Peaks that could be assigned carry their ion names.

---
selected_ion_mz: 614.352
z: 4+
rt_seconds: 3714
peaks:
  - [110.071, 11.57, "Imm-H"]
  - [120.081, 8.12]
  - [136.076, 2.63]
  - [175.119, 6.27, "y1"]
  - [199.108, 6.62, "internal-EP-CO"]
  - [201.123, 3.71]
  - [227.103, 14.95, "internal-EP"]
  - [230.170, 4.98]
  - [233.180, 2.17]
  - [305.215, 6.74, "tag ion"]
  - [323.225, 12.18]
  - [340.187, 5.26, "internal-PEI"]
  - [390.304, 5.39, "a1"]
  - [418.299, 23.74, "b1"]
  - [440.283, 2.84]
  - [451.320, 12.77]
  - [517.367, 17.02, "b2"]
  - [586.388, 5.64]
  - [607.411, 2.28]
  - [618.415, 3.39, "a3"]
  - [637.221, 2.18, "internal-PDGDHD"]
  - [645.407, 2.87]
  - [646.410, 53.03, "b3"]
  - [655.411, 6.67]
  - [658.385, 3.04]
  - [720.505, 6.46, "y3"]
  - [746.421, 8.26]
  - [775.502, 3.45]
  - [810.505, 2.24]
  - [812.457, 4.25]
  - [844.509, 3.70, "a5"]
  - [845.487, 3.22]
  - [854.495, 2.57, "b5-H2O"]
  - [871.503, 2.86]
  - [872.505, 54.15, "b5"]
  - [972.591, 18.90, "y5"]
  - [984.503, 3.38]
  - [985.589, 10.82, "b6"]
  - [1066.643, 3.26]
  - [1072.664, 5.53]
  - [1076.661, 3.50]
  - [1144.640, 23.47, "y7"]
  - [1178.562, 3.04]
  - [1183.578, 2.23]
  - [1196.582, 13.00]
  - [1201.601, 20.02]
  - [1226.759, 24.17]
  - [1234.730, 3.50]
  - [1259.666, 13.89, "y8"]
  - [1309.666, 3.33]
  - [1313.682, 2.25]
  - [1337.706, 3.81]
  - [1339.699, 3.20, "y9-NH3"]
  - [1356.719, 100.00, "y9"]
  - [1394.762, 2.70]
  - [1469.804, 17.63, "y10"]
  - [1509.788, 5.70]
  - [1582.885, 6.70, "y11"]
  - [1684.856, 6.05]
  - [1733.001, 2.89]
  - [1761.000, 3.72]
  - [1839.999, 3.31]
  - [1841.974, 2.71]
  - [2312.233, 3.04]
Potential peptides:
1) (tmtpro)-IVEPEILPDGDHDLK(tmtpro)R (firm)
Mods: a TMTpro tag on the N-terminus and a TMTpro tag on K15; Theoretical neutral mass: 2453.3775 Da; Backbone bonds with an ion: 11 of 15; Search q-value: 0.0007; Precursor neutral mass: 2453.379 Da

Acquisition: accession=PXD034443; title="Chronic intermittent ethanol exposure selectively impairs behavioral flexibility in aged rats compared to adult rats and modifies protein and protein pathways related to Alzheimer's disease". Source species: Rattus norvegicus. Conditions of this sample: material: hippocampus; time: young adult (8 weeks old at start); tmt mix: ethanol gavage and water gavage rats; fraction: 19. Protease used: trypsin. Spectra from Q Exactive HF.